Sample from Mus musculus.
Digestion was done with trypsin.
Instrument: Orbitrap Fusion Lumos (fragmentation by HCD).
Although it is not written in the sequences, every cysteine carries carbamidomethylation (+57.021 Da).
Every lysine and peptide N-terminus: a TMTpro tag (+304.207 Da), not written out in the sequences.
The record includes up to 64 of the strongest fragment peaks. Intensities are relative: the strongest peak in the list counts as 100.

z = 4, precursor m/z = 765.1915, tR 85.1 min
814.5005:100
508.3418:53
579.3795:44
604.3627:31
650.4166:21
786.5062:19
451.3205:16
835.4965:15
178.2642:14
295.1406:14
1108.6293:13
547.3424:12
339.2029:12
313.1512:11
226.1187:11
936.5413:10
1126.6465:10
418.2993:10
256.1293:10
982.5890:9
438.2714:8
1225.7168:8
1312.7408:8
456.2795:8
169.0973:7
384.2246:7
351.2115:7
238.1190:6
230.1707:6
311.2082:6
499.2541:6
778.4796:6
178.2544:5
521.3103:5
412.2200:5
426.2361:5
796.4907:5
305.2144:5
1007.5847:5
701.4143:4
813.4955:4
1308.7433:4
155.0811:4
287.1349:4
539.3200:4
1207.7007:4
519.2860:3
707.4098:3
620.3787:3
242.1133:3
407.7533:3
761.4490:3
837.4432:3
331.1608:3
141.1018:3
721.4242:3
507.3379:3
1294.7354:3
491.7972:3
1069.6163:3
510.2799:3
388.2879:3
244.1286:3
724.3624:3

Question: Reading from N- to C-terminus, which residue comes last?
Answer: Lysine, i.e. K.

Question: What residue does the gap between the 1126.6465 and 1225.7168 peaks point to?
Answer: The step is 99.0703; valine (V) has residue mass 99.0684 and matches it.

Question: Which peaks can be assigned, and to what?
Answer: 451.3205 [y1] | 508.3418 [y2] | 579.3795 [y3] | 650.4166 [y4] | 778.4796 [y5] | 835.4965 [y6] | 936.5413 [y7] | 1007.5847 [y8] | 1108.6293 [y9] | 1207.7007 [y10] | 1308.7433 [y11] | 418.2993 [b1] | 547.3424 [b2] | 604.3627 [b3] | 701.4143 [b4] | 814.5005 [b5] | 982.5890 [b7] | 1069.6163 [b8] | 1126.6465 [b9] | 1225.7168 [b10] | 1312.7408 [b11] | 761.4490 [y5-NH3] | 796.4907 [b5-H2O] | 1294.7354 [b11-H2O] | 786.5062 [a5] | 141.1018 [PA-CO internal] | 155.0811 [GP internal] | 169.0973 [PA internal] | 226.1187 [PGA internal] | 238.1190 [PAS-H2O internal] | 242.1133 [SPG internal] | 244.1286 [SGV internal] | 256.1293 [PAS internal] | 287.1349 [TGQ internal] | 313.1512 [PASG internal] | 331.1608 [SGVS internal] | 339.2029 [PGAI internal] | 412.2200 [PASGV internal] | 438.2714 [PGAIV internal] | 499.2541 [PASGVS internal] | 539.3200 [PGAIVT internal] | 305.2144 [tag ion]

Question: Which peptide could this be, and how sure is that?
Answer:
#1 LEGPLPASGVSPGAIVTVTATGQAAGK (prob. 99%)

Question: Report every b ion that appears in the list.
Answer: b1, b2, b3, b4, b5, b7, b8, b9, b10 and b11.

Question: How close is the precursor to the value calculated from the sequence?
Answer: Calc. m/z 765.1915, error +0.1 ppm.